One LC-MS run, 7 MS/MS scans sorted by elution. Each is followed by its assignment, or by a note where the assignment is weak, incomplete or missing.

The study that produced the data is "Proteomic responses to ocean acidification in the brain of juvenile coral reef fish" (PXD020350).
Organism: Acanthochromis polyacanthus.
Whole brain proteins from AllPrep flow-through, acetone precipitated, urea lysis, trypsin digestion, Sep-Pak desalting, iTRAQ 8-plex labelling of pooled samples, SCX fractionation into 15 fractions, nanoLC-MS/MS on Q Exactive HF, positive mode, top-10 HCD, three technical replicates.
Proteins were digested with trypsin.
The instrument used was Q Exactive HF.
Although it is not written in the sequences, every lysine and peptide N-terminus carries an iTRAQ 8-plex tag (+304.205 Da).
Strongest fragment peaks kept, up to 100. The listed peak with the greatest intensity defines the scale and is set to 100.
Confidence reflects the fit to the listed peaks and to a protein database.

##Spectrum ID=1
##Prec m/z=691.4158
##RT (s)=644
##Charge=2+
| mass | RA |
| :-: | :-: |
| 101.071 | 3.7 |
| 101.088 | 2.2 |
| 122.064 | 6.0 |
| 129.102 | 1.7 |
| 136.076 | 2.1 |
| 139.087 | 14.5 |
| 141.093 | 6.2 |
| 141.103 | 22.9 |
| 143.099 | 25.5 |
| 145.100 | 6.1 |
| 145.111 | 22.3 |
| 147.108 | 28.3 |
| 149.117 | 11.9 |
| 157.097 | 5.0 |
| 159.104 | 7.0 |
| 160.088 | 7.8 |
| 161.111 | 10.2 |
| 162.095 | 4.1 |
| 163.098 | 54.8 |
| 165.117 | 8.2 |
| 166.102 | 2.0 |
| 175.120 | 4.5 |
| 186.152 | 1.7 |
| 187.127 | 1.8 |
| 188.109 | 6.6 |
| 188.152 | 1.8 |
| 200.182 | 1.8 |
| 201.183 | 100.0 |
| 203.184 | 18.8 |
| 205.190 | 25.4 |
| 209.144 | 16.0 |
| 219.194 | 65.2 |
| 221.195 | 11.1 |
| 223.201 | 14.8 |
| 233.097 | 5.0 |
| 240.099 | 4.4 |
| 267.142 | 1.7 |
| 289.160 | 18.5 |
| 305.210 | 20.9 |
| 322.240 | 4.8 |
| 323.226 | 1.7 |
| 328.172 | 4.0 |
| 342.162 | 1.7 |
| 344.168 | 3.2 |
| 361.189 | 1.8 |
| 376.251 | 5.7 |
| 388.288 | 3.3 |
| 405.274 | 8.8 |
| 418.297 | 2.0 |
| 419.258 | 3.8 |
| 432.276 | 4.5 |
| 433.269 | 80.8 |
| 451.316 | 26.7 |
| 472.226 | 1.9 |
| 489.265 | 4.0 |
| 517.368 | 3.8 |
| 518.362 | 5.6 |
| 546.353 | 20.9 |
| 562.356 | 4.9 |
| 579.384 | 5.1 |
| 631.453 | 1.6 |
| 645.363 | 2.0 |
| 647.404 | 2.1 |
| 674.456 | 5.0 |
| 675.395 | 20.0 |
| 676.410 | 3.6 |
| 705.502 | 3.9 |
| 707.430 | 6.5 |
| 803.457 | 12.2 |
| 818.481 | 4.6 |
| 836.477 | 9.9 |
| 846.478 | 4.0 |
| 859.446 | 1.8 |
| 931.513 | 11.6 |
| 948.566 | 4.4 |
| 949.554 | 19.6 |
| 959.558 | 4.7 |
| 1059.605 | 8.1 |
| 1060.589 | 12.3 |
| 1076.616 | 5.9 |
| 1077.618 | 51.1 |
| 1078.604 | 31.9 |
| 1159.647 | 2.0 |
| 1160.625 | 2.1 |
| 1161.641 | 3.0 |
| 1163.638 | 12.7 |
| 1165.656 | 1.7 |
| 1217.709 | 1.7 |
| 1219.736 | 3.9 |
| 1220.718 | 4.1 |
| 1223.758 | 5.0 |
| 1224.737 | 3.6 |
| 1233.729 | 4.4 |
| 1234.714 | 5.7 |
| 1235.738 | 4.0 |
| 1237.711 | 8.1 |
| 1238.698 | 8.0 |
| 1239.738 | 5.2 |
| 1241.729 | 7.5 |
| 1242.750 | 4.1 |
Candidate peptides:
1) AAVEQQK	0.90
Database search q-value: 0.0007 | Measured neutral mass: 1380.817 Da | Order taken from the database: A2-V3
Ions assigned: y1 +K 451.316 | y2 +Q 579.384 | y3 +Q 707.430 | y4 +E 836.477 | b1 +A 376.251 | b3 +AV 546.353 | b4 +E 675.395 | b5 +Q 803.457 | b6 +Q 931.513 | y2-NH3 562.356 | a3 518.362 | a4 647.404 | Imm-Q 101.071 | whole tag 305.210

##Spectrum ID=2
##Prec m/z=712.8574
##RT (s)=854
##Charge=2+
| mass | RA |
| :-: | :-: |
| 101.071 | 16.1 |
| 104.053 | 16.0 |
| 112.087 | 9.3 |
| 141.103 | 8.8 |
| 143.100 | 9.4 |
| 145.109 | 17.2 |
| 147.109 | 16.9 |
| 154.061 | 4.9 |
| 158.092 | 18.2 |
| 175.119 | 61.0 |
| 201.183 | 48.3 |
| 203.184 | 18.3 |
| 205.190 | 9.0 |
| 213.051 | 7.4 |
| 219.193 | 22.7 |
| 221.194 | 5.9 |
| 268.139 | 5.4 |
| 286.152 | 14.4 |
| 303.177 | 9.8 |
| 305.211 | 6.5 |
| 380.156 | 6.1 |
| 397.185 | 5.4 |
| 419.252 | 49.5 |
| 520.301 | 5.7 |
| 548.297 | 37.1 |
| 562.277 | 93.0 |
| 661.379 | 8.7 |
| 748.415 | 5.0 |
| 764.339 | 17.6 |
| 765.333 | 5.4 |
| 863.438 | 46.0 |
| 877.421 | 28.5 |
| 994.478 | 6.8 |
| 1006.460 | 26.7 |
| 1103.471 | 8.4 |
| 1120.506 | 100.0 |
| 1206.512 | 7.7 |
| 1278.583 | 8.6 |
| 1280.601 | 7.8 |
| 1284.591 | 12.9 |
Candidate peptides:
1) NELSDMQQR	0.99
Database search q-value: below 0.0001 | Measured neutral mass: 1423.700 Da | Order taken from the database: none
Ions assigned: y1 +R 175.119 | y2 +Q 303.177 | y4 +MQ 562.277 | y6 +SD 764.339 | y7 +L 877.421 | y8 +E 1006.460 | b1 +N 419.252 | b2 +E 548.297 | b3 +L 661.379 | b4 +S 748.415 | b5 +D 863.438 | b6 +M 994.478 | y1-NH3 158.092 | y2-NH3 286.152 | a2 520.301 | Imm-Q 101.071 | Imm-M 104.053 | Imm-R-NH3 112.087 | whole tag 305.211

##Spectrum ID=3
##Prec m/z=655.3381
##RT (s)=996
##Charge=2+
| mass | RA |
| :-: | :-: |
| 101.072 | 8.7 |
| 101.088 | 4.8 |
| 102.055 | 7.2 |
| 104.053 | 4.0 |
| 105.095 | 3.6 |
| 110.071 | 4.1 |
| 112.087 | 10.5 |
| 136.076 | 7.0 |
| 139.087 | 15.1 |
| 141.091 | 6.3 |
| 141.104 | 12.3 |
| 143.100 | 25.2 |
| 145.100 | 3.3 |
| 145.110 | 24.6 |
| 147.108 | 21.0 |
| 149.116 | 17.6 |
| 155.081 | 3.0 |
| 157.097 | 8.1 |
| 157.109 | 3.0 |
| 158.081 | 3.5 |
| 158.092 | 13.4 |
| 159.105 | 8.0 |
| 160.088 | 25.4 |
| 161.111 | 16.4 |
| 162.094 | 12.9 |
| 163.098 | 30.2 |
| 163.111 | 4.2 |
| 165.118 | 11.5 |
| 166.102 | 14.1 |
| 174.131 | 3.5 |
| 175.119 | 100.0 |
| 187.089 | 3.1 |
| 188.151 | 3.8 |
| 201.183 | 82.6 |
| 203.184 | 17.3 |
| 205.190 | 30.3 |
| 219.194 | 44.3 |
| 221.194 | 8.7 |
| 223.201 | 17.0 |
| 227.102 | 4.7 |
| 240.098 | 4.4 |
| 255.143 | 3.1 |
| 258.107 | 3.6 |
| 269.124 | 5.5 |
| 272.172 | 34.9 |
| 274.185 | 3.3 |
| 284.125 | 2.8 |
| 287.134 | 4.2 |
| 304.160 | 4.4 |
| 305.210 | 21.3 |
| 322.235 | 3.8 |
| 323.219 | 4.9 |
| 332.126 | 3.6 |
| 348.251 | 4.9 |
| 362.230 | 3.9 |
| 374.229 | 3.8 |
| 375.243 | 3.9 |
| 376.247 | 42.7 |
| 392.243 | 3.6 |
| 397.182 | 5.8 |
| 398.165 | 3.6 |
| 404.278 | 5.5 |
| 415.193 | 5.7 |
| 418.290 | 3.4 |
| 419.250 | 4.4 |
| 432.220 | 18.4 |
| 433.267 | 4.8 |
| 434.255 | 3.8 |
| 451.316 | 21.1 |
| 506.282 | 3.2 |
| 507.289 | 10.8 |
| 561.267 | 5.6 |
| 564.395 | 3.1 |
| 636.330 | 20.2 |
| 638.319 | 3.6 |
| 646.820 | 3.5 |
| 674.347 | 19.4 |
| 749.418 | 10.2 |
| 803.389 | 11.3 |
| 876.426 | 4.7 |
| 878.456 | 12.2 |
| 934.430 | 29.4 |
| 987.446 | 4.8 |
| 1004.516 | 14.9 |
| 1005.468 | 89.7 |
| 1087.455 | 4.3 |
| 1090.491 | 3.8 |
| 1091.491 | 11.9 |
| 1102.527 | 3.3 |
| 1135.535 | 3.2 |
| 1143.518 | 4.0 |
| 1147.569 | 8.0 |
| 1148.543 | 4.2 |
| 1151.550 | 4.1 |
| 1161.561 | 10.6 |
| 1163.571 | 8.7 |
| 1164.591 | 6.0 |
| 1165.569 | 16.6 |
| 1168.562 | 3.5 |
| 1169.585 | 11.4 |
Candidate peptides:
1) AMELEQER	0.99
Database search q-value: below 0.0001 | Measured neutral mass: 1308.662 Da | Order taken from the database: none
Ions assigned: y1 +R 175.119 | y2 +E 304.160 | y3 +Q 432.220 | y4 +E 561.267 | y5 +L 674.347 | y6 +E 803.389 | y7 +M 934.430 | b1 +A 376.247 | b2 +M 507.289 | b3 +E 636.330 | b4 +L 749.418 | b5 +E 878.456 | y1-H2O 157.109 | y1-NH3 158.092 | y2-NH3 287.134 | y3-NH3 415.193 | a1 348.251 | parent-NH3^2+ 646.820 | Imm-Q 101.072 | Imm-E 102.055 | Imm-M 104.053 | Imm-R-NH3 112.087

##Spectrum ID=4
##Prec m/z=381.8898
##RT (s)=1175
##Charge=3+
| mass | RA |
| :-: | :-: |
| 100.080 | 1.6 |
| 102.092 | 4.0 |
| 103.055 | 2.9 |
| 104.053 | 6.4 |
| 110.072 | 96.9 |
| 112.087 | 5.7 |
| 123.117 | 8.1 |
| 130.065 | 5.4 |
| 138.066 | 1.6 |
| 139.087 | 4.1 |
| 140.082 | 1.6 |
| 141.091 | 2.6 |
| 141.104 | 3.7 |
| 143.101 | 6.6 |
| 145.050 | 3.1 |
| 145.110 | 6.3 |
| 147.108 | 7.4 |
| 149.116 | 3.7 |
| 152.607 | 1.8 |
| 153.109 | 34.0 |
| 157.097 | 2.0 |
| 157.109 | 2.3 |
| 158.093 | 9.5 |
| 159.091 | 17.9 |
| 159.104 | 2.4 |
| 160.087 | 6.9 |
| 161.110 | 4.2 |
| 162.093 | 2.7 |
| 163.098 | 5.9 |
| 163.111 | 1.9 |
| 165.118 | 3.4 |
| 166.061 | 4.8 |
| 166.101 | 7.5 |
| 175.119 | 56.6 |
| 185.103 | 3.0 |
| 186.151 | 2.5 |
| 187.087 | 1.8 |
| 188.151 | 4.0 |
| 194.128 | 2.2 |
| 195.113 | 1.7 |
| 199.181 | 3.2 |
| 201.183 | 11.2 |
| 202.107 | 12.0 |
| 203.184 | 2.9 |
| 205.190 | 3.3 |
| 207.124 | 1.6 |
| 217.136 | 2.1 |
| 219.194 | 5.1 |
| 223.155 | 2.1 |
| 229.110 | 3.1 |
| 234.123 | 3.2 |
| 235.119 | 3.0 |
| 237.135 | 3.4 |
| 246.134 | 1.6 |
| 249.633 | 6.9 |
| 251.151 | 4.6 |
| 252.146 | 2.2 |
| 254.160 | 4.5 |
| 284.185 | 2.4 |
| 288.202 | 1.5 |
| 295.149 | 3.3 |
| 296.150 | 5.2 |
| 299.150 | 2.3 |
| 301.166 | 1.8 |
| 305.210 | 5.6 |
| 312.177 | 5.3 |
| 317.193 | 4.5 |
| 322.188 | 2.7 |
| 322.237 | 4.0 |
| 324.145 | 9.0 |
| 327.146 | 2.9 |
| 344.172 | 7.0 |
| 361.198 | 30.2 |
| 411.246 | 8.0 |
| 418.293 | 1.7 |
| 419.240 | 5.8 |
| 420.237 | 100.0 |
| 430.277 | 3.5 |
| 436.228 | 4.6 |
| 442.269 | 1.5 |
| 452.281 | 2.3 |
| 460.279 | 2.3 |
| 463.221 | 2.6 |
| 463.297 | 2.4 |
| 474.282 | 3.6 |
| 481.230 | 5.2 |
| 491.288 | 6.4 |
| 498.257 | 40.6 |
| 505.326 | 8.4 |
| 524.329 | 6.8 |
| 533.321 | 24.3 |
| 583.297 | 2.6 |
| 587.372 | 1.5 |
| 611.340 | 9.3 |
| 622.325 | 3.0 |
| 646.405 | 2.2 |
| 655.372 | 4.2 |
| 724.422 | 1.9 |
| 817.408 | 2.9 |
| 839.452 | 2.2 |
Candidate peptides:
1) DLLPEPR	0.25
2) DLPLEPR	0.25
Measured neutral mass: 1142.648 Da
Ions assigned under the best match: y1 +R 175.119 | y4 +PEP 498.257 | y4^2+ 249.633 | y5 +L 611.340 | y6 +L 724.422 | b1 +D 420.237 | b2 +L 533.321 | b3 +L 646.405 | y1-H2O 157.109 | y1-NH3 158.093 | y2-H2O 254.160 | y4-NH3 481.230 | a2 505.326 | Imm-R-NH3 112.087 | whole tag 305.210

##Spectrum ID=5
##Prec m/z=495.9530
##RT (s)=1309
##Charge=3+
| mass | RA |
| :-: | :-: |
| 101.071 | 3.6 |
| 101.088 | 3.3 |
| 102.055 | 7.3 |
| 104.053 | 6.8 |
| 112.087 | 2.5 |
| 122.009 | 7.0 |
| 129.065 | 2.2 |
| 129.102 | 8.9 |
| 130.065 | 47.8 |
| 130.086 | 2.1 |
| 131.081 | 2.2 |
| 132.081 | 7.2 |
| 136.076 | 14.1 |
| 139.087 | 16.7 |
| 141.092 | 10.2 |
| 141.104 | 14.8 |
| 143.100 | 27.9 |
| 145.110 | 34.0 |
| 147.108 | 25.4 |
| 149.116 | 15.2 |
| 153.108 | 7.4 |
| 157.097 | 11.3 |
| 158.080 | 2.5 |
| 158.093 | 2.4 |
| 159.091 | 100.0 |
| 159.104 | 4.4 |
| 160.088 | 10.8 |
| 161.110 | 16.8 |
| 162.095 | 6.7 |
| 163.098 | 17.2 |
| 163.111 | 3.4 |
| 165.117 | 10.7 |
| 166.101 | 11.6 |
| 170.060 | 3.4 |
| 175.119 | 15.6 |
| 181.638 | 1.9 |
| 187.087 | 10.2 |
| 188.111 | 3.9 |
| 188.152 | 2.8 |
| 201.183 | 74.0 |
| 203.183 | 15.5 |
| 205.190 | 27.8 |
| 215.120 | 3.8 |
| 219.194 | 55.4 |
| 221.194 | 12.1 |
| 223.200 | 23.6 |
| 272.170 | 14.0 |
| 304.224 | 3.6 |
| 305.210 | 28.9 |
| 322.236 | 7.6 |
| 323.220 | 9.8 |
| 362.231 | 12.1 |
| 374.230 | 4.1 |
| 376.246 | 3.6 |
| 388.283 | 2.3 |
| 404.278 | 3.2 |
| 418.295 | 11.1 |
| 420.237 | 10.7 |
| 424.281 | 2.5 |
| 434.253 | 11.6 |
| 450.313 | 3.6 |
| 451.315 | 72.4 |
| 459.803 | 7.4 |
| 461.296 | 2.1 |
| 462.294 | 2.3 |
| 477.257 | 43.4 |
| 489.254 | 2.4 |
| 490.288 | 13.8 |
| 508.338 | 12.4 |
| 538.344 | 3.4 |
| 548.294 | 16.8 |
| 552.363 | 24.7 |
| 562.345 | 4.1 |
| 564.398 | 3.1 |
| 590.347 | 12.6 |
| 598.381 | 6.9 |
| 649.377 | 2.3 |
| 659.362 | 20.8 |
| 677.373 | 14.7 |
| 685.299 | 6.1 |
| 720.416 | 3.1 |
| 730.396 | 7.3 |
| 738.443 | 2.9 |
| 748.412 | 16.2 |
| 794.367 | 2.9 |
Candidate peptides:
1) GDISAWTK	0.99
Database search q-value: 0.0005 | Measured neutral mass: 1484.837 Da | Order taken from the database: none
Ions assigned: y1 +K 451.315 | y2 +T 552.363 | y3 +W 738.443 | b1 +G 362.231 | b2 +D 477.257 | b3 +I 590.347 | b4 +S 677.373 | b5 +A 748.412 | b4-H2O 659.362 | b5-H2O 730.396 | a3 562.345 | a4 649.377 | a5 720.416 | Imm-W 159.091 | whole tag 305.210

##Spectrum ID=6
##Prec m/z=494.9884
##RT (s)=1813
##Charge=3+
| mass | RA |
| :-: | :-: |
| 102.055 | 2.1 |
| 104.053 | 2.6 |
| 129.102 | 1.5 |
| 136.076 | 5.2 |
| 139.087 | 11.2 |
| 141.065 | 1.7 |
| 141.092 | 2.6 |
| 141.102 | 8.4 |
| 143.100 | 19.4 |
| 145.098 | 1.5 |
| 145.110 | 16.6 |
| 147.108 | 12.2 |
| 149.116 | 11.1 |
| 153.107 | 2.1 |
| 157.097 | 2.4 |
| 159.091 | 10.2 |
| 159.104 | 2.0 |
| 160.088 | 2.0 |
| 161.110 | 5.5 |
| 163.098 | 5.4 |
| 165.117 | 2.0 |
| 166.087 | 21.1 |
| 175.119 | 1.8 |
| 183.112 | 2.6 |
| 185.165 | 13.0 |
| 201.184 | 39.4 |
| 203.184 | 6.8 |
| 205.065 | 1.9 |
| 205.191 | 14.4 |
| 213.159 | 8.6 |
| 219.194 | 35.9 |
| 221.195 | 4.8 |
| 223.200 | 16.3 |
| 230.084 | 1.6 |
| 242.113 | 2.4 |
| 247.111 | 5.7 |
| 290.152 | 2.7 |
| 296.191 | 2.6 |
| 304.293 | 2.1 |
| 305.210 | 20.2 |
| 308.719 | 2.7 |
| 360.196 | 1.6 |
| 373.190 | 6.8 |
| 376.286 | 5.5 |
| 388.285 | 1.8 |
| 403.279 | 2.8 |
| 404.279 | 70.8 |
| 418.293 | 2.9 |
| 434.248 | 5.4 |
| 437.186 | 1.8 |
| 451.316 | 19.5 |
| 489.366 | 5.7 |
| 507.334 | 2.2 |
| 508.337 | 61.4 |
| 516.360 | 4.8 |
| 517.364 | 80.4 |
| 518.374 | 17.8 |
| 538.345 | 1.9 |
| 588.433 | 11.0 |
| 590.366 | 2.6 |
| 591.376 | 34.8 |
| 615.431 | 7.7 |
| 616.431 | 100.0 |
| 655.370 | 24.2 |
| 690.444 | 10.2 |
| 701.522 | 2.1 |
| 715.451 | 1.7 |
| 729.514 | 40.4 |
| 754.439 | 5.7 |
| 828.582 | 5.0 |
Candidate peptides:
1) VLVLVM[Oxidation]GK	0.99
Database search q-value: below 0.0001 | Measured neutral mass: 1481.943 Da | Order taken from the database: none
Ions assigned: y1 +K 451.316 | y2 +G 508.337 | y3 +M[Oxidation] 655.370 | y4 +V 754.439 | b1 +V 404.279 | b2 +L 517.364 | b3 +V 616.431 | b4 +L 729.514 | b5 +V 828.582 | y3-CH4SO 591.376 | y4-CH4SO 690.444 | a1 376.286 | a2 489.366 | a3 588.433 | a4 701.522 | int(LV-CO) 185.165 | int(M[Oxidation]G) 205.065 | int(LV) 213.159 | int(VM[Oxidation]) 247.111 | int(LVM[Oxidation]) 360.196 | Imm-M 104.053 | whole tag 305.210

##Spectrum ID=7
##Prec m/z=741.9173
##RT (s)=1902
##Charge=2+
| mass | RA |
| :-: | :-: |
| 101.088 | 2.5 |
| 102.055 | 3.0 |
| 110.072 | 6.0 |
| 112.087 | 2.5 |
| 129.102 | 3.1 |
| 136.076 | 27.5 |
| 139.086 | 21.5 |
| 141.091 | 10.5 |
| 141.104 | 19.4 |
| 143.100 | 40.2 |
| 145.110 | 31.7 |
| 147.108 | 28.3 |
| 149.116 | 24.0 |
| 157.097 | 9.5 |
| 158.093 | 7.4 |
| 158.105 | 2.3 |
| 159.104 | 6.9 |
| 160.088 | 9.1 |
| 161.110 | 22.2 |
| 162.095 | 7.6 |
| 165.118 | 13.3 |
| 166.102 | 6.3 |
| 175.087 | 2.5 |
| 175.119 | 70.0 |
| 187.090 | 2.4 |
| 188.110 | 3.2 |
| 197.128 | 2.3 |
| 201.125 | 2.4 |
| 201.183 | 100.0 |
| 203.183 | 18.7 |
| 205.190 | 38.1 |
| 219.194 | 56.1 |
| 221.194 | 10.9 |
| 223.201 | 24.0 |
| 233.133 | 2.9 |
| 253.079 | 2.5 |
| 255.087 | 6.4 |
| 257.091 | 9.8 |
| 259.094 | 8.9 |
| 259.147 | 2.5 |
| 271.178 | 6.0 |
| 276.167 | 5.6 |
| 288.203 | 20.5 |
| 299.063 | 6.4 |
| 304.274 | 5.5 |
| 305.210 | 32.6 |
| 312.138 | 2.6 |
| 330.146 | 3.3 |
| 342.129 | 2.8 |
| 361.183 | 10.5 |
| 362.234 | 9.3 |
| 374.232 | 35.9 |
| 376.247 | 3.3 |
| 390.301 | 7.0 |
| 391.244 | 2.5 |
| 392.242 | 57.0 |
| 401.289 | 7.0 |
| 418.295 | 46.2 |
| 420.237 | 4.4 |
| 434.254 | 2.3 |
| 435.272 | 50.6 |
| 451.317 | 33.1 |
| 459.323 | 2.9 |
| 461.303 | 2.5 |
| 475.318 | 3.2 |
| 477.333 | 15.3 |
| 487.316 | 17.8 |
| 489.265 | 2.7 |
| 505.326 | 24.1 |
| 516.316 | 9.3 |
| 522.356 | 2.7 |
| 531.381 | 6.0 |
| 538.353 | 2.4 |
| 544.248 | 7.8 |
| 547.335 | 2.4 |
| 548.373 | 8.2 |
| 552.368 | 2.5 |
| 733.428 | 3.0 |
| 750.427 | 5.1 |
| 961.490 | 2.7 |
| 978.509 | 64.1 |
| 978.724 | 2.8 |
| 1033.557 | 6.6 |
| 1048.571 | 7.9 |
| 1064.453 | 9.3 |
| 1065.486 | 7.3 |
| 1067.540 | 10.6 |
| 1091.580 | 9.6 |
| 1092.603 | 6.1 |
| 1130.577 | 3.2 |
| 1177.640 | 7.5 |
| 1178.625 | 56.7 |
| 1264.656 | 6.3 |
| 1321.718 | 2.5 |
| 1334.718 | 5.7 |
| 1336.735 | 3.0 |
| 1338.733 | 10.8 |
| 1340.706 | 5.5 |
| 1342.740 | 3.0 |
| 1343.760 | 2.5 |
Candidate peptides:
1) SIPMTVDFIR	0.99
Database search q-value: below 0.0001 | Measured neutral mass: 1481.820 Da | Order taken from the database: P3-M4, T5-D7
Ions assigned: y1 +R 175.119 | y2 +I 288.203 | y3 +F 435.272 | y6 +TVD 750.427 | y8 +PM 978.509 | y9 +I 1091.580 | b1 +S 392.242 | b2 +I 505.326 | b4 +PM 733.428 | b7 +TVD 1048.571 | y1-NH3 158.093 | y2-NH3 271.178 | y8-NH3 961.490 | b2-H2O 487.316 | b8-H2O 1177.640 | a2 477.333 | int(PMT-H2O) 312.138 | int(PMT) 330.146 | Imm-R-NH3 112.087 | whole tag 305.210